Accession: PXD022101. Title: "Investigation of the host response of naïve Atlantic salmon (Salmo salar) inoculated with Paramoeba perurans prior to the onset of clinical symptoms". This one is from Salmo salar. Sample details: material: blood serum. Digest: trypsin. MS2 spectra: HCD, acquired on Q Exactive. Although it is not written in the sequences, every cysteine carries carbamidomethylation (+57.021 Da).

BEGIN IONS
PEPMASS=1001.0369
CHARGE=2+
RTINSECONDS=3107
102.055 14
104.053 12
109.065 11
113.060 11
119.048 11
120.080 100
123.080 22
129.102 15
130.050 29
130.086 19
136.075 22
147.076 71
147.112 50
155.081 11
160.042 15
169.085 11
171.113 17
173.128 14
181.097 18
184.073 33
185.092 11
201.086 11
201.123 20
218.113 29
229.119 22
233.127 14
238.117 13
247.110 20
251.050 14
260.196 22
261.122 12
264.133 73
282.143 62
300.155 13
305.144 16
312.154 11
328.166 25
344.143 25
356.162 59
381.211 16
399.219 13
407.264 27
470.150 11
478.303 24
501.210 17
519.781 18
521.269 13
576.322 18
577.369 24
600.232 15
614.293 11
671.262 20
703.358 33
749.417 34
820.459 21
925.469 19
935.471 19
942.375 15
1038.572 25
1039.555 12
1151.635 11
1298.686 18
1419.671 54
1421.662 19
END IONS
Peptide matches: {"IPGMSQPTILLFPTTVSAQ": "90%"}
Modifications: none
Calculated mass: 2000.0652 Da
Precursor mass error: -3.0 ppm
Explained intensity: 30%
Bond coverage: 7 of 18
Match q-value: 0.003
Protein match: Fetuin B (fetub, A0A1S3KK24)
Location: 471-489
Taxon: Salmo salar
Order not shown by the fragments: I1-Q6, P7-I9, P13-V16
Fragment assignments: imm F = 120.080, y1 = 147.076, PTT-H2O internal = 282.143, y7 = 703.358, y2 = 218.113, y1-NH3 = 130.050, b9 = 925.469, PGMSQ internal = 501.210, y3 = 305.144, PTT internal = 300.155, PTTV internal = 399.219, imm M = 104.053, b6 = 614.293, b11 = 1151.635, y2-NH3 = 201.086